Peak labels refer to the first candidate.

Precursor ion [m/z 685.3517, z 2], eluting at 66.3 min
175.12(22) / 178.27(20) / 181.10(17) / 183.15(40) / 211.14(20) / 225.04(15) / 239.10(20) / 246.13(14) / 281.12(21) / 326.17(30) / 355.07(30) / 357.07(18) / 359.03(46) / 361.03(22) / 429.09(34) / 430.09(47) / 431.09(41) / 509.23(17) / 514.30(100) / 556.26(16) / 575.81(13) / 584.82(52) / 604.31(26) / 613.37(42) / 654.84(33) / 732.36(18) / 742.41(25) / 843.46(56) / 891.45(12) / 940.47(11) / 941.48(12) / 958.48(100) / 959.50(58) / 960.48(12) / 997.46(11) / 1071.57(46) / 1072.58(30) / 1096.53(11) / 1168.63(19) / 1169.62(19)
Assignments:
- 175.12: y1 +R
- 514.30: y4 +PLE
- 613.37: y5 +V
- 742.41: y6 +E
- 843.46: y7 +T
- 958.48: y8 +D
- 1071.57: y9 +L
- 1168.63: y10 +P
- 584.82: y10^2+
- 940.47: y8-H2O
- 575.81: y10-H2O^2+
- 281.12: b3-H2O
- 509.23: b5-H2O
- 183.15: internal PL-CO
- 211.14: internal PL
- 326.17: internal PLD
- 556.26: internal PLDTE
Leading candidate: [+43.0058]-GTPLDTEVPLER
ID confidence: 80%
Precursor neutral mass: 1368.689 Da

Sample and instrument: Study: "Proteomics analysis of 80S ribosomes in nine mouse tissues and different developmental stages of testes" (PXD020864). Source species: Mus musculus. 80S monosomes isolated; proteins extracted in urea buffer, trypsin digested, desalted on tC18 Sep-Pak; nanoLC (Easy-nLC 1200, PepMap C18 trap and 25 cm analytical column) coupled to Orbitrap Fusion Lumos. Digestion was done with trypsin. The spectra come from Orbitrap Fusion Lumos, and fragmentation was by HCD.